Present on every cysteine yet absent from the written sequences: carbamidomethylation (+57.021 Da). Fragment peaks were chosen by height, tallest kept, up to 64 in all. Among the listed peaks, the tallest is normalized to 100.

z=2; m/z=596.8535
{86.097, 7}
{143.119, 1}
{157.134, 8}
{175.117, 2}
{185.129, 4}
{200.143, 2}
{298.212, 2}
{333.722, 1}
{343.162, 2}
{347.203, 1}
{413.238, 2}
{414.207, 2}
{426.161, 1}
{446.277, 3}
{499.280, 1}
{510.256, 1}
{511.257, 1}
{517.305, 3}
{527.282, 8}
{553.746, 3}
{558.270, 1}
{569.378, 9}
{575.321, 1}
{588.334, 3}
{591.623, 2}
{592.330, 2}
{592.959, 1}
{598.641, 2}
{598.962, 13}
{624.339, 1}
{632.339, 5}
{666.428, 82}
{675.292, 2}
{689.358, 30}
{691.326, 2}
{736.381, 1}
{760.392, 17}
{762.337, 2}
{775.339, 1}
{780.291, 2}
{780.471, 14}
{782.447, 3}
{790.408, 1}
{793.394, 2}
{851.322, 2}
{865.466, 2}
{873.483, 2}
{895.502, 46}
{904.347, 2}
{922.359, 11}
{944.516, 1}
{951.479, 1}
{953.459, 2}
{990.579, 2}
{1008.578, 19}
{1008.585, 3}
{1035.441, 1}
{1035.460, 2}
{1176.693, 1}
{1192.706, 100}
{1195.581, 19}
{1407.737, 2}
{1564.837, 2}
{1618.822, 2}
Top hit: AIIDNPPAIIR
ID confidence: confident
Calculated monoisotopic mass: 1191.6976 Da
Precursor mass error: -4.3 ppm
Share of listed intensity explained: 62%
Bonds covered: 6 of 10
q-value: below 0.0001
Neutral mass: 1191.692 Da
Order not fixed by the main ion series: A1-I2, P7-I10
Peak identities: 1192.706 [prec] | 666.428 [y6] | 895.502 [y8] | 780.471 [y7] | 569.378 [y5] | 527.282 [b5] | 157.134 [a2] | 86.097 [immonium L/I] | 185.129 [b2] | 1008.585 [y9] | 588.334 [prec-17(2+)] | 343.162 [IDN internal] | 175.117 [y1] | 990.579 [y9-18] | 298.212 [b3] | 413.238 [b4] | 510.256 [b5-17] | 624.339 [b6] | 333.722 [y6(2+)]

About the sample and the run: Biological source: Pseudomonas fluorescens. The sample: material: cells; medium: BHI broth; time: 24 h growth; extract: whole-cell lysate, tryptic digest. Digestion was done with trypsin. Acquisition was done on TripleTOF 6600.